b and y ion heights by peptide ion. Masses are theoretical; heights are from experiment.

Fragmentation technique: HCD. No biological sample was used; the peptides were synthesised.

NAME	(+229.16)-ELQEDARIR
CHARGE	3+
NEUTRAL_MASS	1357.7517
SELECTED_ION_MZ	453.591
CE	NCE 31
peak 175.119 / 70 [y1];
peak 258.174 / 1000 [y4++];
peak 288.203 / 30 [y2];
peak 315.688 / 70 [y5++];
peak 359.213 / 70 [b1];
peak 444.304 / 10 [y3];
peak 472.297 / 90 [b2];
peak 500.780 / 40 [y8++];
peak 515.341 / 10 [y4];
peak 536.285 / 60 [b7++];
peak 592.827 / 20 [b8++];
peak 600.355 / 60 [b3];
peak 729.398 / 40 [b4];
peak 844.425 / 340 [b5]

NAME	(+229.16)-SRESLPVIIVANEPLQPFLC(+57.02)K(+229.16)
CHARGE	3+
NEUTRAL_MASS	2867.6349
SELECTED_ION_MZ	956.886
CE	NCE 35
peak 376.276 / 286 [y1];
peak 401.735 / 32 [b5++];
peak 447.259 / 32 [y5++];
peak 450.261 / 95 [b6++];
peak 499.795 / 270 [b7++];
peak 536.306 / 254 [y2];
peak 556.337 / 730 [b8++];
peak 612.879 / 635 [b9++];
peak 616.357 / 32 [y8++];
peak 649.390 / 143 [y3];
peak 662.414 / 317 [b10++];
peak 697.932 / 175 [b11++];
peak 754.954 / 95 [b12++];
peak 796.459 / 111 [y4];
peak 802.462 / 79 [b5];
peak 819.475 / 190 [b13++];
peak 893.512 / 1000 [y5];
peak 924.543 / 95 [b15++];
peak 998.583 / 159 [b7];
peak 1021.570 / 63 [y6];
peak 1111.667 / 222 [b8];
peak 1134.654 / 48 [y7];
peak 1224.751 / 143 [b9];
peak 1231.707 / 317 [y8];
peak 1323.820 / 63 [b10];
peak 1360.750 / 32 [y9];
peak 1394.857 / 48 [b11];
peak 1474.793 / 48 [y10];
peak 1545.830 / 63 [y11];
peak 1637.942 / 95 [b13];
peak 1757.982 / 32 [y13]

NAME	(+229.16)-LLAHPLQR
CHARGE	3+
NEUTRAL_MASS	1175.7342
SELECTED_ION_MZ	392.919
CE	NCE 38
peak 175.119 / 303 [y1];
peak 257.161 / 182 [y4++];
peak 303.178 / 242 [y2];
peak 325.690 / 15 [y5++];
peak 332.721 / 45 [b4++];
peak 343.254 / 591 [b1];
peak 416.262 / 455 [y3];
peak 456.338 / 1000 [b2];
peak 513.314 / 803 [y4];
peak 527.375 / 788 [b3];
peak 650.373 / 15 [y5];
peak 664.434 / 30 [b4];
peak 721.410 / 15 [y6]

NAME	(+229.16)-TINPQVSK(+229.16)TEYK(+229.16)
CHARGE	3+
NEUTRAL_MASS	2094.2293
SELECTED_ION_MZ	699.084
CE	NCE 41
peak 331.218 / 1000 [b1];
peak 376.276 / 480 [y1];
peak 444.302 / 490 [b2];
peak 539.339 / 340 [y2];
peak 558.345 / 830 [b3];
peak 607.363 / 150 [y6++];
peak 655.398 / 60 [b4];
peak 656.897 / 80 [y7++];
peak 663.911 / 60 [b8++];
peak 668.382 / 190 [y3];
peak 720.927 / 50 [y8++];
peak 769.429 / 700 [y4];
peak 778.956 / 40 [b10++];
peak 783.456 / 230 [b5];
peak 826.475 / 130 [y10++];
peak 882.525 / 120 [b6];
peak 969.557 / 360 [b7];
peak 1126.687 / 50 [y5];
peak 1213.719 / 130 [y6];
peak 1312.788 / 70 [y7]

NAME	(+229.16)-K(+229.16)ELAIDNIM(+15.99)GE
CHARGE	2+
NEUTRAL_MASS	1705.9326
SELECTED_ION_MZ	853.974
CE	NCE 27
peak 148.060 / 10 [y1];
peak 205.082 / 20 [y2];
peak 352.117 / 410 [y3];
peak 465.201 / 70 [y4];
peak 507.342 / 150 [b5++];
peak 564.855 / 880 [b6++];
peak 579.244 / 50 [y5];
peak 587.428 / 60 [b1];
peak 621.877 / 900 [b7++];
peak 678.419 / 1000 [b8++];
peak 694.271 / 30 [y6];
peak 716.471 / 70 [b2];
peak 751.936 / 830 [b9++];
peak 780.447 / 190 [b10++];
peak 807.355 / 20 [y7];
peak 829.555 / 90 [b3];
peak 878.392 / 10 [y8];
peak 900.592 / 120 [b4];
peak 1013.676 / 150 [b5];
peak 1128.703 / 150 [b6];
peak 1242.746 / 160 [b7];
peak 1355.830 / 130 [b8]

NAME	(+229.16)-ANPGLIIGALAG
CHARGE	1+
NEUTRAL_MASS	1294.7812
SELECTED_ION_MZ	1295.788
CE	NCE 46
peak 301.207 / 700 [b1];
peak 415.250 / 1000 [b2];
peak 512.303 / 250 [b3];
peak 569.324 / 880 [b4];
peak 682.409 / 280 [b5];
peak 795.493 / 60 [b6];
peak 908.577 / 10 [b7];
peak 965.598 / 10 [b8]

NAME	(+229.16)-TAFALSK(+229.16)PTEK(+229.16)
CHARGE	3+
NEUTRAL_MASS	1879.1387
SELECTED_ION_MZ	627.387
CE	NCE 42
peak 331.218 / 470 [b1];
peak 352.213 / 20 [y4++];
peak 376.276 / 440 [y1];
peak 402.255 / 480 [b2];
peak 505.318 / 180 [y2];
peak 530.842 / 80 [y5++];
peak 549.323 / 420 [b3];
peak 574.358 / 120 [y6++];
peak 589.371 / 180 [b7++];
peak 606.366 / 140 [y3];
peak 620.361 / 490 [b4];
peak 630.900 / 80 [y7++];
peak 666.419 / 70 [y8++];
peak 688.421 / 20 [b9++];
peak 703.419 / 1000 [y4];
peak 733.445 / 250 [b5];
peak 739.953 / 70 [y9++];
peak 752.942 / 50 [b10++];
peak 775.471 / 80 [y10++];
peak 820.477 / 140 [b6];
peak 1060.677 / 20 [y5];
peak 1147.709 / 40 [y6];
peak 1177.734 / 30 [b7];
peak 1260.793 / 10 [y7];
peak 1331.830 / 20 [y8]

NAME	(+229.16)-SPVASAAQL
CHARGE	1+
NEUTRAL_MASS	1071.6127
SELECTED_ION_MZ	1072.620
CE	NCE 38
peak 260.160 / 40 [y2];
peak 317.202 / 1000 [b1];
peak 331.198 / 20 [y3];
peak 414.255 / 80 [b2];
peak 513.323 / 670 [b3];
peak 584.361 / 610 [b4];
peak 671.393 / 620 [b5];
peak 742.430 / 390 [b6];
peak 756.425 / 20 [y8];
peak 813.467 / 230 [b7];
peak 941.525 / 70 [b8]

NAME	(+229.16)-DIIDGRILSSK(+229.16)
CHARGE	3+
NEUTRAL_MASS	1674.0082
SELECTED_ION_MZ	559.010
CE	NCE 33
peak 450.261 / 40 [b6++];
peak 495.319 / 1000 [y7++];
peak 550.340 / 80 [y3];
peak 686.392 / 280 [b4]